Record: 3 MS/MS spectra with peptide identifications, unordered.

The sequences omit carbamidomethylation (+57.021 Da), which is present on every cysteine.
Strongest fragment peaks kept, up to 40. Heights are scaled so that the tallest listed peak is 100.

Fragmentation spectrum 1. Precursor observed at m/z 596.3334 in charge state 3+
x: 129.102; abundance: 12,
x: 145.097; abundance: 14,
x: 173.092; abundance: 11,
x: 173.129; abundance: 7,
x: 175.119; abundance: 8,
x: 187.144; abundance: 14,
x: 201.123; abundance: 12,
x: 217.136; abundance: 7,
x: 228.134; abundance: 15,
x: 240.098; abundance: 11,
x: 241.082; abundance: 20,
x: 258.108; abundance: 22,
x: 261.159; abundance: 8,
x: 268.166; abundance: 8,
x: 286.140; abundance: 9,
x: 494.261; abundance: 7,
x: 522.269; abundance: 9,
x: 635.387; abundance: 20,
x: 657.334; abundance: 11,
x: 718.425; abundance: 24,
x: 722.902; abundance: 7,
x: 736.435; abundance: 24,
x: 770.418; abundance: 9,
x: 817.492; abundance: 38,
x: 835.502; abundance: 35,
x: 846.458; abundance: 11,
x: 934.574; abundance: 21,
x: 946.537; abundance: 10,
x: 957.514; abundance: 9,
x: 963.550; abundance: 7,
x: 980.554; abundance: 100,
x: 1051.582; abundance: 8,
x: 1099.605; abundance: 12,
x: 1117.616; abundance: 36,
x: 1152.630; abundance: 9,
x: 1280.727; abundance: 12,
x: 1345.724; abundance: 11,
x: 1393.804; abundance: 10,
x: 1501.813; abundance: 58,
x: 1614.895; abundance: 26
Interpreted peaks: y1 +R (175.119), y5 (657.334), y6 +I (770.418), y8 +PL (980.554), y9 +H (1117.616), y11 +EV (1345.724), y12(2+) +V (722.902), y13 +G (1501.813), y14 +L (1614.895), b2 +AT (173.092), y9-H2O (1099.605), b3-H2O (268.166), a2 (145.097), int. IF (261.159), int. GVE (286.140)
Proposed peptide: ATLGVEVHPLIFFTSR [near certain]
Bond coverage: 9 of 15
Protein: GTP-binding nuclear protein (NEMVEDRAFT_v1g170199, A7SG05)
Specificity: one end was not made by the enzyme

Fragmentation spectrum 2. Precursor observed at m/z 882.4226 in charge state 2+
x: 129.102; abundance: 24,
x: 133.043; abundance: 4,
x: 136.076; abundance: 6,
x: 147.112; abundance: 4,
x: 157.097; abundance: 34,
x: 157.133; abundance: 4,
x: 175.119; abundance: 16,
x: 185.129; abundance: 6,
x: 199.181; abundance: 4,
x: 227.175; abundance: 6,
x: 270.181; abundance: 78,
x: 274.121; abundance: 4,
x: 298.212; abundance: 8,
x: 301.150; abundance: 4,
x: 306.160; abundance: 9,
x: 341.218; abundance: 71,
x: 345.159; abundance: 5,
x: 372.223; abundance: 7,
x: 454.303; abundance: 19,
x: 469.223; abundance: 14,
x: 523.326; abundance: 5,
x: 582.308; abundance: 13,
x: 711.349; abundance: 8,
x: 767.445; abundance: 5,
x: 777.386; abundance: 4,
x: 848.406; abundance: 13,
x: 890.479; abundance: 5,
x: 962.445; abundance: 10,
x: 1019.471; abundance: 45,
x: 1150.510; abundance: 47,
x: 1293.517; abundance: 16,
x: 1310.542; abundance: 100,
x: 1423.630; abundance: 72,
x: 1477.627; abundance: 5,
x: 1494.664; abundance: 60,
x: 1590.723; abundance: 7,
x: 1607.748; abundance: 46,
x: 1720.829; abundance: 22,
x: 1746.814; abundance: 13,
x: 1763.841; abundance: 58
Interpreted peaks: y1 +R (175.119), y2 +M (306.160), y3 +Y (469.223), y4 +L (582.308), y5 +E (711.349), y6 +H (848.406), y7 +N (962.445), y8 +G (1019.471), y9 +M (1150.510), y10 +C (1310.542), y11 +L (1423.630), y12 +A (1494.664), y13 +L (1607.748), b1 +(carb)-I (157.097), b2 +L (270.181), b3 +A (341.218), b4 +L (454.303), y10-NH3 (1293.517), y12-NH3 (1477.627), y13-NH3 (1590.723), a1 (129.102), prec (1763.841), int. LA-CO (157.133), int. LA (185.129), int. LC (274.121), int. LAL (298.212), int. ALC (345.159), imm(C(cam)) (133.043), imm(Y) (136.076)
Proposed peptide: (carb)-ILALCMGNHELYMR [very likely]
Bond coverage: 13 of 13
Protein: FERM domain-containing protein (NEMVEDRAFT_v1g247943, A7SXF9)

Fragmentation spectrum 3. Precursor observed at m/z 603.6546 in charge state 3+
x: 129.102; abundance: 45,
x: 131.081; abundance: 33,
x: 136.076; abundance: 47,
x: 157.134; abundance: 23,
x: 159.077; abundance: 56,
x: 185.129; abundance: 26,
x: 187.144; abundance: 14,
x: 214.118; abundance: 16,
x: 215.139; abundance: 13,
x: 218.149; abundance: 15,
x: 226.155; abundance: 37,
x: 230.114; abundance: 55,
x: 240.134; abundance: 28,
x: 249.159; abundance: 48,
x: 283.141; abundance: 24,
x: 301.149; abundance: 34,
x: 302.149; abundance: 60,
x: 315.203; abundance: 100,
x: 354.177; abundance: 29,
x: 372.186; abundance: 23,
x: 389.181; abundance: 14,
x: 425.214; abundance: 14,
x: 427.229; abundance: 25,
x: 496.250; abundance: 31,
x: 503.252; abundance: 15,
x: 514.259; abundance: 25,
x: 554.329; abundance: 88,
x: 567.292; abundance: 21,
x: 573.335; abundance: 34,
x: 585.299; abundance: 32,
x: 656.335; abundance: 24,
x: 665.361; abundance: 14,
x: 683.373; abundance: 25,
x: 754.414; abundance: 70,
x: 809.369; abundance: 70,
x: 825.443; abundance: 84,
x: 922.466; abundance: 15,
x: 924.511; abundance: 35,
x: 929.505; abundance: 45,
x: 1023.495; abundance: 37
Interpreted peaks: y2 +KA (218.149), y3 +P (315.203), y6 +PAA (554.329), y7 +E (683.373), y8 +A (754.414), y9 +A (825.443), y10 +V (924.511), b2 +SA (159.077), b3 +A (230.114), b4 +A (301.149), b5 +A (372.186), b7 +AA (514.259), b8 +A (585.299), b9 +A (656.335), y7-H2O (665.361), b4-H2O (283.141), b5-H2O (354.177), b6-H2O (425.214), b7-H2O (496.250), b8-H2O (567.292), a2 (131.081), int. AAA (214.118), int. PK (226.155), int. PAA (240.134)
Proposed peptide: SAAAAAAAAASAVAAEPAAPKA [near certain]
Bond coverage: 14 of 21
Protein: Small ribosomal subunit protein uS5 (NEMVEDRAFT_v1g178799, A7RJJ7)
Specificity: one end was not made by the enzyme

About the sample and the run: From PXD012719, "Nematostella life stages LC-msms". Taxonomy: Nematostella vectensis. Cleavage enzyme: trypsin. Instrument used: Q Exactive. Multiply charged fragments may be listed at their singly charged m/z, since the data were charge-deconvoluted.